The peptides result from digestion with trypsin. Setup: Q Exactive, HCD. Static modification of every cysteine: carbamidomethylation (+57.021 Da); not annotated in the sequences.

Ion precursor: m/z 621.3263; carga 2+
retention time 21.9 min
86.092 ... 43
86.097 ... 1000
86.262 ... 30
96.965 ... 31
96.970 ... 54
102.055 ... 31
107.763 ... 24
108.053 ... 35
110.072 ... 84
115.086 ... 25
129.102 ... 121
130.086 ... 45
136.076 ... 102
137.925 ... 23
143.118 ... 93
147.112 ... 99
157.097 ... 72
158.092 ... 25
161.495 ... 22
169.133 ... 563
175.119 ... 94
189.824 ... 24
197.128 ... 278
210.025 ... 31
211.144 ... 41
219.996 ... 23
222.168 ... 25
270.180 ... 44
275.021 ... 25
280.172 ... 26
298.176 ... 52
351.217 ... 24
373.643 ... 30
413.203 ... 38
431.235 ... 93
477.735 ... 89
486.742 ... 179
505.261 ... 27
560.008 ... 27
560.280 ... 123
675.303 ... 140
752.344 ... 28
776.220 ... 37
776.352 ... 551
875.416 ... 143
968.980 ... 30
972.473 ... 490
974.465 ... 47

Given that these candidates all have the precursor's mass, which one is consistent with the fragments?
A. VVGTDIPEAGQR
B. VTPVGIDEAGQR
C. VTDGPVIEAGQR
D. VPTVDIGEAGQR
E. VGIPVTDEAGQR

VGIPVTDEAGQR, labeled E. Totals of matched b and y ions: 3 for A, 5 for B, 3 for C, 5 for D and 10 for E.

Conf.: 99%
Ions assigned: [(86.097, "imm(L/I)"), (102.055, "imm(E)"), (129.102, "a2+"), (157.097, "b2+"), (158.092, "y1-NH3+"), (169.133, "internal PV-CO"), (175.119, "y1+"), (197.128, "internal PV"), (211.144, "internal IP"), (270.180, "b3+"), (298.176, "internal PVT"), (413.203, "internal PVTD"), (431.235, "y4+"), (477.735, "y9-H2O++"), (486.742, "y9++"), (560.280, "y5+"), (675.303, "y6+"), (776.352, "y7+"), (875.416, "y8+"), (972.473, "y9+")]